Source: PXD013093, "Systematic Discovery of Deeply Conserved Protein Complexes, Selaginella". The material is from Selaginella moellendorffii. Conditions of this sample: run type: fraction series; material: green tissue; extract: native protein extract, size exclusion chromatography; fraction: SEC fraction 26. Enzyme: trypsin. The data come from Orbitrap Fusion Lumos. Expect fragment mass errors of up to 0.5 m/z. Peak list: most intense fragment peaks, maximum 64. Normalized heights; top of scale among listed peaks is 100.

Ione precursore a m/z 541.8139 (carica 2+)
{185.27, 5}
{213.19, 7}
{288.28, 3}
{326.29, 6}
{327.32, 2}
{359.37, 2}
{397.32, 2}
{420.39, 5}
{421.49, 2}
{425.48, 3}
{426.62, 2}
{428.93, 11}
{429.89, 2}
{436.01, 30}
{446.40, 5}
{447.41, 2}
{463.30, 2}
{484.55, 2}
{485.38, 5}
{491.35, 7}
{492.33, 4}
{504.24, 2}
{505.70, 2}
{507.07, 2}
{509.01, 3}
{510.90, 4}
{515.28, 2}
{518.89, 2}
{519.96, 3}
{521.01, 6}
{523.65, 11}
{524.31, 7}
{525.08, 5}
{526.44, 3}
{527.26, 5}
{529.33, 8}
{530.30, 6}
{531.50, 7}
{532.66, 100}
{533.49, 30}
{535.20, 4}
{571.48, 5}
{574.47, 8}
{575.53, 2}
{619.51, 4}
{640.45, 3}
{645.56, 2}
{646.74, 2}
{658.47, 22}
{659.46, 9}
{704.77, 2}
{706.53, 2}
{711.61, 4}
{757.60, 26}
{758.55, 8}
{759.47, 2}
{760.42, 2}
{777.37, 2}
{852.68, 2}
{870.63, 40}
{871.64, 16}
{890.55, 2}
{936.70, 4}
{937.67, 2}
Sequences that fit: {"IVIVSSEAHK": "99%"}
Modifications: none
Share of listed intensity explained: 57%
Cleavages seen: 4 of 9
Measured neutral mass: 1081.613 Da
Stretches of unproven order: I1-V2, S5-H9
Matched peaks: y6+ = 658.47 | y7+ +V = 757.60 | y8+ +I = 870.63 | y8++ = 436.01 | b2+ +IV = 213.19 | b3+ +I = 326.29 | b4+ +V = 425.48 | b9+ = 936.70 | y6-H2O+ = 640.45 | y8-H2O+ = 852.68 | a2+ = 185.27 | precursor-H2O++ = 532.66 | y6+ 13C = 659.46 | y7+ 13C = 758.55 | y8+ 13C = 871.64 | b9+ 13C = 937.67